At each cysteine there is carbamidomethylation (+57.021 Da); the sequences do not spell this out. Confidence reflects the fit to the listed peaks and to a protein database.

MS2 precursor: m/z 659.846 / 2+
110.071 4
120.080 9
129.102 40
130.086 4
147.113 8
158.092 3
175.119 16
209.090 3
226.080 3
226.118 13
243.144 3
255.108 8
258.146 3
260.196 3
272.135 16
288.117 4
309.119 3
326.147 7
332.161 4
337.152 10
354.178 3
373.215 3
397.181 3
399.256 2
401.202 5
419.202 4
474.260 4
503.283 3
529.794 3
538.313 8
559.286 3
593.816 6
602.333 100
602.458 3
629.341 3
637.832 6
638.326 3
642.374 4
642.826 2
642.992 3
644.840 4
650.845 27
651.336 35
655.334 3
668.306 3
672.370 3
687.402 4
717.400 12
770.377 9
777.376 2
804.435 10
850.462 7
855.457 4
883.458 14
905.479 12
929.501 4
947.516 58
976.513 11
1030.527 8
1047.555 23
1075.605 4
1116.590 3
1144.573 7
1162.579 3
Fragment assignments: y1 = 175.119, y6 = 717.400, y7 = 804.435, y8 = 905.479, y9 = 976.513, y10 = 1047.555, y11 2+ = 602.333, b2 = 272.135, b8 = 770.377, b9 = 883.458, b10 = 1030.527, b11 = 1144.573, y1-NH3 = 158.092, y3-NH3 = 419.202, y11-NH3 2+ = 593.816, b2-NH3 = 255.108, b3-NH3 = 326.147, b4-NH3 = 397.181, precursor-H2O 2+ = 650.845, precursor-NH3 2+ = 651.336, imm(F) = 120.080
Likeliest peptide: DRAATSPALFNR [confident, 99%]
Modifications: none | Formula: C56H91N19O18

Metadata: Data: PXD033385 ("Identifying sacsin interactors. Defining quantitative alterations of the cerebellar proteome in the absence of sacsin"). Organisms in this study: Homo sapiens and Mus musculus. Sample details: strain: C57BL/6; material: cerebellum; genotype: wild type; extract: whole tissue lysate (8 M urea); method: Orbitrap Exploris 480. Proteins were cut into peptides with trypsin. MS/MS fragmentation: HCD.